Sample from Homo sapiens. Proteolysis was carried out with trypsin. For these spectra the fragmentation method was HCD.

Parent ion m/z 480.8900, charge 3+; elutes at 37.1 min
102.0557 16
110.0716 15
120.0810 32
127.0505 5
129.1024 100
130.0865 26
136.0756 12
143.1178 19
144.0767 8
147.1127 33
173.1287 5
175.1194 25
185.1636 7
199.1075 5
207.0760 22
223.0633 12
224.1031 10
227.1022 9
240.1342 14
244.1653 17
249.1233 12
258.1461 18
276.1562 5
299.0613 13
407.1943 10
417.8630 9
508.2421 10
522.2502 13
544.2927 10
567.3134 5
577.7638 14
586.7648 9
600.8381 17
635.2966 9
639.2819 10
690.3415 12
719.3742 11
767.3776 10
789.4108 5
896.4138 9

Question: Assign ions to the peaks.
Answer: 147.1127 is y1 +K; 276.1562 is y2 +E; 407.1943 is y3 +M; 508.2421 is y4 +T; 639.2819 is y5 +M; 767.3776 is y6 +K; 896.4138 is y7 +E; 522.2502 is y8(2+) +F; 586.7648 is y9(2+) +E; 635.2966 is y10(2+) +P; 129.1024 is y1-H2O; 130.0865 is y1-NH3; 258.1461 is y2-H2O; 577.7638 is y9-H2O(2+); 144.0767 is a2; 102.0557 is immonium E; 120.0810 is immonium F

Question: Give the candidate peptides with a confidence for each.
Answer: NGPEFEKMTMEK
Conf.: high

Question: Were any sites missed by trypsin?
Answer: Yes, 1: after K7.

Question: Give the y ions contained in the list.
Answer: y1, y2, y3, y4, y5, y6, y7, y8, y9 and y10.

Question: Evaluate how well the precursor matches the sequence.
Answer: Since the calculated m/z is 480.8881, the error works out to +3.9 ppm.